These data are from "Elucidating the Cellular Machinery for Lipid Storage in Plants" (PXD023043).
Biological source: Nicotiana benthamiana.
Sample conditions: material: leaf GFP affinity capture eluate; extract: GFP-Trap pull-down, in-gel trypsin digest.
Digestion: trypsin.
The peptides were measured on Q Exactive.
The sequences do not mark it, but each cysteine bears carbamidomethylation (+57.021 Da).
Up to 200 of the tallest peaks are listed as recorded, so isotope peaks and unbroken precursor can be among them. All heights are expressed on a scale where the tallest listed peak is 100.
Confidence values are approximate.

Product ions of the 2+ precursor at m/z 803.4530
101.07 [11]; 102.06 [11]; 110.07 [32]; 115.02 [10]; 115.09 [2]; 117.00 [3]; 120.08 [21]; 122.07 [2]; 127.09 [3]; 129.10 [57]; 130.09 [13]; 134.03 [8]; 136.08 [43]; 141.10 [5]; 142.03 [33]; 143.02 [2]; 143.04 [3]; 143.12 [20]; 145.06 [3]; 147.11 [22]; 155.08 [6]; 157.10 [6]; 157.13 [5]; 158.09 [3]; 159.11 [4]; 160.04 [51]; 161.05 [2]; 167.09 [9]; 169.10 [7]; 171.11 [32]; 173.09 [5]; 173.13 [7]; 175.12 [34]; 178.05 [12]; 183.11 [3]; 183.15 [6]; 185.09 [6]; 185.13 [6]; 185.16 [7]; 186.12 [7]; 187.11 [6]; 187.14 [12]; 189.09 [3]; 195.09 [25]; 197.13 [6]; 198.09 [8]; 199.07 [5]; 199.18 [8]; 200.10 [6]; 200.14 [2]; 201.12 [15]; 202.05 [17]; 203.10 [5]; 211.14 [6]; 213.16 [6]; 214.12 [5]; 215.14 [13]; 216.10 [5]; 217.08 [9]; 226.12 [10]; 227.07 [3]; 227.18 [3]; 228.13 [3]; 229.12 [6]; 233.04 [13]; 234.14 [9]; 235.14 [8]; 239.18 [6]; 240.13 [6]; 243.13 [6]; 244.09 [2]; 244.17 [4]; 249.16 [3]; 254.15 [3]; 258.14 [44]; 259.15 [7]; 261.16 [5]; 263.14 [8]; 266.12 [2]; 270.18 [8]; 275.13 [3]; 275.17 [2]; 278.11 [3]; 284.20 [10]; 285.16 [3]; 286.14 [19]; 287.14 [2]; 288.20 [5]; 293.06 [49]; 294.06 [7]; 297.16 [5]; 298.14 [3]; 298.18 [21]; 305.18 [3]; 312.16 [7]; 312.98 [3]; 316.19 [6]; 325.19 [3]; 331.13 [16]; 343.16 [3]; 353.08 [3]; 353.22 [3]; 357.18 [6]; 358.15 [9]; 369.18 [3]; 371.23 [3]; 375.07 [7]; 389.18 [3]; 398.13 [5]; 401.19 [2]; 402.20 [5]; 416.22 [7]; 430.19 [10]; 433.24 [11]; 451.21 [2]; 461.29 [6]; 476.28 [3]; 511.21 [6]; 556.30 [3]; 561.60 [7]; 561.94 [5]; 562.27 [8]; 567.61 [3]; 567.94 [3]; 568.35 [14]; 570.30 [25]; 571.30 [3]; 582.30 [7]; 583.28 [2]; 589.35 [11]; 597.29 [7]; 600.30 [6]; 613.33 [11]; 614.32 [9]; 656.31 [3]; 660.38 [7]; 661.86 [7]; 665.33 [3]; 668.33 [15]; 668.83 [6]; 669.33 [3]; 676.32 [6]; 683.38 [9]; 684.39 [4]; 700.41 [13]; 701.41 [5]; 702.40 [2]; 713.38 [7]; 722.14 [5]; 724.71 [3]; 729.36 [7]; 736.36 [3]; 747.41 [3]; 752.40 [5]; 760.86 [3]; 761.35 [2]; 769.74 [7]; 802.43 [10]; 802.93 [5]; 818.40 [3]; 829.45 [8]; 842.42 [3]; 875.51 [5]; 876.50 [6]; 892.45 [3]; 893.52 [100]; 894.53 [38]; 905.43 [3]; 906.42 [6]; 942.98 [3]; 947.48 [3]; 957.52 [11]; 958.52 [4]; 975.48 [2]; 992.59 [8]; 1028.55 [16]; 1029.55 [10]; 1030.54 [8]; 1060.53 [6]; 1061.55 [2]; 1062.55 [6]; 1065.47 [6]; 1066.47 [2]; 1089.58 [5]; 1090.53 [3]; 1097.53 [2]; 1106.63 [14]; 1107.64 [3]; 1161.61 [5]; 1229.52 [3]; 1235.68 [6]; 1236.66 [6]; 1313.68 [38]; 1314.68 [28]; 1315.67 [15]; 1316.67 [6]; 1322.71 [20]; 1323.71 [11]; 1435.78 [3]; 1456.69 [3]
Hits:
* VAISENVPLIHQASK (prob. 75%)
* VAISENVPLLHQASK (prob. 25%)
Observed mass: 1604.891 Da
Assigned peaks, taking the likeliest candidate:
| m/z | ion |
|---|---|
| 147.11 | y1 |
| 234.14 | y2 |
| 305.18 | y3 |
| 433.24 | y4 |
| 570.30 | y5 |
| 683.38 | y6 |
| 893.52 | y8 |
| 992.59 | y9 |
| 1106.63 | y10 |
| 1235.68 | y11 |
| 1322.71 | y12 |
| 661.86 | y12 2+ |
| 1435.78 | y13 |
| 171.11 | b2 |
| 284.20 | b3 |
| 371.23 | b4 |
| 614.32 | b6 |
| 713.38 | b7 |
| 129.10 | y1-H2O |
| 130.09 | y1-NH3 |
| 416.22 | y4-NH3 |
| 875.51 | y8-H2O |
| 876.50 | y8-NH3 |
| 353.22 | b4-H2O |
| 597.29 | b6-NH3 |
| 143.12 | a2 |
| 331.13 | int(SEN) |
| 343.16 | int(ENV) |
| 430.19 | int(SENV) |
| 461.29 | int(PLIH) |
| 589.35 | int(PLIHQ) |
| 660.38 | int(PLIHQA) |
| 101.07 | immonium Q |
| 102.06 | immonium E |
| 110.07 | immonium H |
| 571.30 | y5 M+1 |
| 894.53 | y8 M+1 |
| 1107.64 | y10 M+1 |
| 1323.71 | y12 M+1 |